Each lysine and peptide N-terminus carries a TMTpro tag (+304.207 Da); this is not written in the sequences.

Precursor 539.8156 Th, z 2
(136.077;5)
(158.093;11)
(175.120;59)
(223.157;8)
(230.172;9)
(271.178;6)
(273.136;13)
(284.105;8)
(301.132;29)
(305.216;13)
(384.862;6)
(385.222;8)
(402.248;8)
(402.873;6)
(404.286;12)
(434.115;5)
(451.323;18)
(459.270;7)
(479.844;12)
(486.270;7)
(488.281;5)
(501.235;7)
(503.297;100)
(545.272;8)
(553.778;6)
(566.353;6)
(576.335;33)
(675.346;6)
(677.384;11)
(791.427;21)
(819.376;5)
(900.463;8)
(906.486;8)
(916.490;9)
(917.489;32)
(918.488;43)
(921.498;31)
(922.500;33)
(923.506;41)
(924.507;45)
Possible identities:
1) VGDTNLR - 0.99
Modified residues: only the fixed ones
Elemental formula: C39[13C]7H80N12[15N]2O15
Theoretical neutral mass: 1077.6103 Da
Precursor error: +5.9 ppm
Backbone bonds with an ion: 5 of 6
Protein match: MAGUK p55 subfamily member 3 (Mpp3, O88910)
Location: 276-282
Organism: Mus musculus
Peak identities: y1-NH3 (158.093), y1 (175.120), y2-NH3 (271.178), whole tag (305.216), y3-NH3 (385.222), y3 (402.248), b1 (404.286), y4-NH3 (486.270), y4 (503.297), b3 (576.335), y6 (675.346), b4 (677.384), b5 (791.427)

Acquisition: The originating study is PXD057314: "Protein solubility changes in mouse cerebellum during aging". Organism: Mus musculus. Sample conditions: run type: fraction series; material: cerebellum; fraction: 54. Enzymatic digestion was performed using trypsin. Setup: Orbitrap Exploris 480, HCD.